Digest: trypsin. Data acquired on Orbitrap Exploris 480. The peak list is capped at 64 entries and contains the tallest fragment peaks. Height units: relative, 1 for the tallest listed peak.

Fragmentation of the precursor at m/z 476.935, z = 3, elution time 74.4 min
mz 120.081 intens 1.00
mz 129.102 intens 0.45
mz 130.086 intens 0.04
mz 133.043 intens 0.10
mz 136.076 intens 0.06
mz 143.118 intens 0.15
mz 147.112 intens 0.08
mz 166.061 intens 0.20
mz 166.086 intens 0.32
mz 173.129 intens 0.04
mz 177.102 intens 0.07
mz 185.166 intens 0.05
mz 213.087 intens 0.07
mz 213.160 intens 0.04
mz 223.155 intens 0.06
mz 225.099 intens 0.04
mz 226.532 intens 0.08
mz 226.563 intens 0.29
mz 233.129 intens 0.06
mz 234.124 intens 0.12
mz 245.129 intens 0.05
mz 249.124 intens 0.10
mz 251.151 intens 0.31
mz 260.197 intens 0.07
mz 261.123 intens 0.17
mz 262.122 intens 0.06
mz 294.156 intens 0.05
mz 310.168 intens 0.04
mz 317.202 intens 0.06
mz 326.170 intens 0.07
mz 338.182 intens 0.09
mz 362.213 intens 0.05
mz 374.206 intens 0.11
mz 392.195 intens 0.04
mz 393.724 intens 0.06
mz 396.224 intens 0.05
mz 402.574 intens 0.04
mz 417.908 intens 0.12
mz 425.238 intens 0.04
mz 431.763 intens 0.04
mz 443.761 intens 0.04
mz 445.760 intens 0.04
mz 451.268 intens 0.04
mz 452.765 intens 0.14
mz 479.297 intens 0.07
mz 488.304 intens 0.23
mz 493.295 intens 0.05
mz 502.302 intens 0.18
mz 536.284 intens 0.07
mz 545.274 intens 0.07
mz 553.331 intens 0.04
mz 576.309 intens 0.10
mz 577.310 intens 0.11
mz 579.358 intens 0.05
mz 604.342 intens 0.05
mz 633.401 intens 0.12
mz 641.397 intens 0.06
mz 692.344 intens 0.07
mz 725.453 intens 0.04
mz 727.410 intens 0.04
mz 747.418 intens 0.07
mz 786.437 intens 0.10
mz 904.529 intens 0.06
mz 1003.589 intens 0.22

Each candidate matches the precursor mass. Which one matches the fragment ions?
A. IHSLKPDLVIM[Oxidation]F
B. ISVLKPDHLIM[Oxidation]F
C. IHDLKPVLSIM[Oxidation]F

A. Tally of matched b and y ions: 10 for A, 4 for B and 4 for C.

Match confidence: 0.99
Peak identities:
ion	m/z
imm(F)	120.081
y1	166.086
a2	223.155
y2-CH4SO	249.124
b2	251.151
PDL internal	326.170
b3	338.182
b7++	396.224
PDLV internal	425.238
b8-H2O++	443.761
b4	451.268
b8++	452.765
b9-H2O++	493.295
b9++	502.302
b5	579.358
y7-CH4SO	786.437
b8	904.529
b9	1003.589